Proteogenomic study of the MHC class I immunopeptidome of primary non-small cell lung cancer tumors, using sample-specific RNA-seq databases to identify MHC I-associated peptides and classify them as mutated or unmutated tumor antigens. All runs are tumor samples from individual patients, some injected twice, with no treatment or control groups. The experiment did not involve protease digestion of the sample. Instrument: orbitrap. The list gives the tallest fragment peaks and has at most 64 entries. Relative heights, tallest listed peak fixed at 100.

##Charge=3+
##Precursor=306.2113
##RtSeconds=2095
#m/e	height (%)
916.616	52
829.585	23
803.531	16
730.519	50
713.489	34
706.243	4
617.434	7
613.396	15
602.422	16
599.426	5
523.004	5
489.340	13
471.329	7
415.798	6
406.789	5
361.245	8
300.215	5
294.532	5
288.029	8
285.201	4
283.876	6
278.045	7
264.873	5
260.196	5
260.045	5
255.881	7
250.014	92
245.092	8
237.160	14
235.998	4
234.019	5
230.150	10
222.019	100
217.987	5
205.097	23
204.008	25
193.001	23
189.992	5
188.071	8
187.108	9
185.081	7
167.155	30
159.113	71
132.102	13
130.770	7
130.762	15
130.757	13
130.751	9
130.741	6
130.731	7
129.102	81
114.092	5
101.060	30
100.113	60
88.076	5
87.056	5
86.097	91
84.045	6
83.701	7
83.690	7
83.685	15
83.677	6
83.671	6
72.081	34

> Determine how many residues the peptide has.
The peptide is 8 residues long.

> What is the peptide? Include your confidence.
1. SVKIKTKL	confident

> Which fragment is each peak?
72.08 (immonium V); 86.10 (immonium L/I); 114.09 (y1-H2O); 132.10 (y1); 159.11 (a2); 187.11 (b2); 260.20 (y2); 361.25 (y3); 471.33 (y4-H2O); 489.34 (y4); 602.42 (y5); 713.49 (y6-NH3); 730.52 (y6); 829.59 (y7); 916.62 (precursor)

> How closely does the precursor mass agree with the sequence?
By calculation the m/z is 306.2112, which means an error of +0.4 ppm.

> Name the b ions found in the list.
b2.

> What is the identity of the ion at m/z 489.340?
At m/z 489.340: y4, corresponding to the last 4 residues (KTKL), charge 1+.